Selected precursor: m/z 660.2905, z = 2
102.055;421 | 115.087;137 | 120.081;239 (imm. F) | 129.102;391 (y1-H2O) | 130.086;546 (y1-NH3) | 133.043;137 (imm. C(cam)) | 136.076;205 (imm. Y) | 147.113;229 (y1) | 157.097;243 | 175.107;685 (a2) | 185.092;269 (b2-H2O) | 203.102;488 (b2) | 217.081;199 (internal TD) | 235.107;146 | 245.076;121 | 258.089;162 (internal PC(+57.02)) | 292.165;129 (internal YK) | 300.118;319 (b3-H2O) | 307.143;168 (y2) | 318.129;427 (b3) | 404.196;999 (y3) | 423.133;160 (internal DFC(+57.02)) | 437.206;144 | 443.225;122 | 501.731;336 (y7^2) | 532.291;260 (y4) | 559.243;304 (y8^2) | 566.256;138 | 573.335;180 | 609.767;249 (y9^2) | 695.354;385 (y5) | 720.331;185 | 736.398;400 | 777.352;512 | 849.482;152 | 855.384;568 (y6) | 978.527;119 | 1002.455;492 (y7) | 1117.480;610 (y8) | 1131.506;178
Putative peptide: TTDFC(+57.02)YKPC(+57.02)K (0.99)
Modified residues: carbamidomethylation on C5 and carbamidomethylation on C9
Theoretical neutral mass: 1318.5686 Da
Precursor error: -1.6 ppm
Backbone bonds with an ion: 9 of 9
Observed mass: 1318.566 Da
Termini: one end was not made by the enzyme
Residues the ladder does not order: none

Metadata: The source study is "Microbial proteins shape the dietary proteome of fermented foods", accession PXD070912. The sample: material: tempeh; extract: SDS lysate, S-Trap tryptic peptides. The proteins had been digested by trypsin. How were the spectra acquired? On Orbitrap Exploris 480, using HCD.